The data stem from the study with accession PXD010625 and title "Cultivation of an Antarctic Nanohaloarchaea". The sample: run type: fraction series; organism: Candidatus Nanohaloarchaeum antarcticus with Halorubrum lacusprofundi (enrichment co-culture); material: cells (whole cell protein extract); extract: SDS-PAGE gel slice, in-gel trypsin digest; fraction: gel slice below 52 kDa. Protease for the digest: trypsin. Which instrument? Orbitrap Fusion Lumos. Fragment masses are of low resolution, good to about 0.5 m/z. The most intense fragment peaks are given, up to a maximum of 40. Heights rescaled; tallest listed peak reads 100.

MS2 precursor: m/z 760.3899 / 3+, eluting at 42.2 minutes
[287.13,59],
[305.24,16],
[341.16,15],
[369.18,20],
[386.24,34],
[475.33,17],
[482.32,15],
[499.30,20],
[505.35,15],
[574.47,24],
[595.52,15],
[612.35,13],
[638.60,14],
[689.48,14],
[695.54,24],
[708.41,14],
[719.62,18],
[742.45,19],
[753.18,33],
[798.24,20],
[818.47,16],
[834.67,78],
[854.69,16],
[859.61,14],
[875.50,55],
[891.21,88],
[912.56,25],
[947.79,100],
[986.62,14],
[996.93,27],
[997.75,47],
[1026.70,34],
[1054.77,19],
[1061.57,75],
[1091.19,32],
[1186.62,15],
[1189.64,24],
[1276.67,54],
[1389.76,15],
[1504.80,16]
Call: ND[Carbamidomethyl]VLLYDISKWGEDVGIASK - 55% / [Carbamidomethyl]-NDVLLYDISKWGEDVGIASK - 25%
Positional isomers that this scan does not fully resolve.
Identified fragments under the best match:
  287.13 b(2)
  305.24 y(3)
  369.18 b(3)-NH3
  386.24 b(3)
  475.33 y(5)
  482.32 b(4)-NH3
  499.30 b(4)
  574.47 y(6)
  595.52 y(11) 2+
  612.35 b(5)
  689.48 y(7)
  695.54 y(13) 2+
  753.18 y(14) 2+
  818.47 y(8)
  834.67 y(15) 2+
  875.50 y(9)
  891.21 y(16) 2+
  947.79 y(17) 2+
  996.93 y(18) 2+
  1061.57 y(10)
  1189.64 y(11)
  1276.67 y(12)
  1389.76 y(13)
  1504.80 y(14)